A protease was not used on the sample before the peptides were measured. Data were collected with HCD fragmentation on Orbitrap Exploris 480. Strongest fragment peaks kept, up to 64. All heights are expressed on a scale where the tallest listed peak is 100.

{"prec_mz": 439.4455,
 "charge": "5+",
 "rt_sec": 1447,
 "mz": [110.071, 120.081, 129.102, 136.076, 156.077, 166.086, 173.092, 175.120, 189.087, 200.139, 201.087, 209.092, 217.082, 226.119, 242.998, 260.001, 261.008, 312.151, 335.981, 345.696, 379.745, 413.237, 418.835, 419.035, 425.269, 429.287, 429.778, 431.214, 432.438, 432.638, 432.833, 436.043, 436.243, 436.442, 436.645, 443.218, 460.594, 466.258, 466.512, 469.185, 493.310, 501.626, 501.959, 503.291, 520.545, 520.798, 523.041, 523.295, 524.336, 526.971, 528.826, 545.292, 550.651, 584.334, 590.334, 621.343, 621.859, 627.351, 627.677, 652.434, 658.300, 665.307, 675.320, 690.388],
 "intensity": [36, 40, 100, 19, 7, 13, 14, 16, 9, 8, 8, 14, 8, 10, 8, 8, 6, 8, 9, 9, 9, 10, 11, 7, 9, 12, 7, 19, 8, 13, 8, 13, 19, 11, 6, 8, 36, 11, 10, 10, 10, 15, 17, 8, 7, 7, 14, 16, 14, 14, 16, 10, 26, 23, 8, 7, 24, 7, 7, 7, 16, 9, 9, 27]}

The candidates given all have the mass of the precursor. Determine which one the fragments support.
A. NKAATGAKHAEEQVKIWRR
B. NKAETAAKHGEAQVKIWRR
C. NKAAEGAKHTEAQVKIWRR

B - NKAETAAKHGEAQVKIWRR. A count of matched b and y ions gives 4 for A, 12 for B and 5 for C.

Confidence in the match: 99%
Explained peaks:
imm(H) 110.07
y1 175.12
b2-NH3 226.12
y5 2+ 379.75
precursor-NH3 5+ 436.04
precursor-NH3 5+ iso1 436.24
precursor-NH3 5+ iso2 436.44
precursor-NH3 5+ iso3 436.65
y11 3+ 460.59
y7 2+ 493.31
y12 3+ 503.29
y13 3+ 526.97
y8 2+ 528.83
y14 3+ 550.65
y15 3+ 584.33
y10 2+ 621.86
y16 3+ 627.35
y11 2+ 690.39